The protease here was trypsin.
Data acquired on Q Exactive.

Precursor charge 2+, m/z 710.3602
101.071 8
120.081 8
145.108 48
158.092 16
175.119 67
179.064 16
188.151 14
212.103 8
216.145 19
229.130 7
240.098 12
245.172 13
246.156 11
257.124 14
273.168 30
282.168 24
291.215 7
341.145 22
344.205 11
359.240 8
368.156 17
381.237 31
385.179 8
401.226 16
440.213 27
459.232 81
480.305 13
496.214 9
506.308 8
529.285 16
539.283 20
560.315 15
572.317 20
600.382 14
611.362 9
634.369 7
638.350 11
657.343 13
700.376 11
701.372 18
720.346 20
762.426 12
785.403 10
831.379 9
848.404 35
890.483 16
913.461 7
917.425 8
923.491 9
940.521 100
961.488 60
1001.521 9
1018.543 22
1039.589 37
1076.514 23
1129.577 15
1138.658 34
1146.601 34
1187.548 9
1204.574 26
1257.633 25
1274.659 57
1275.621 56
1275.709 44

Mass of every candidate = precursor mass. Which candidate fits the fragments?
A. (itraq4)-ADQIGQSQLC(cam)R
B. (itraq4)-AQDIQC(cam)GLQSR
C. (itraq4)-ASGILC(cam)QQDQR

Result: B, (itraq4)-AQDIQC(cam)GLQSR. Matched ions (b and y): 7 for A, 13 for B and 3 for C.

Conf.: 99%
Marked peaks: imm. Q at 101.071; tag ion at 145.108; y1-NH3 at 158.092; y1 at 175.119; a1 at 188.151; b1 at 216.145; b2 at 344.205; b3 at 459.232; y5 at 560.315; b4 at 572.317; b5 at 700.376; y6 at 720.346; y7-NH3 at 831.379; y7 at 848.404; b7 at 917.425; y8 at 961.488; y9 at 1076.514; y10-NH3 at 1187.548; y10 at 1204.574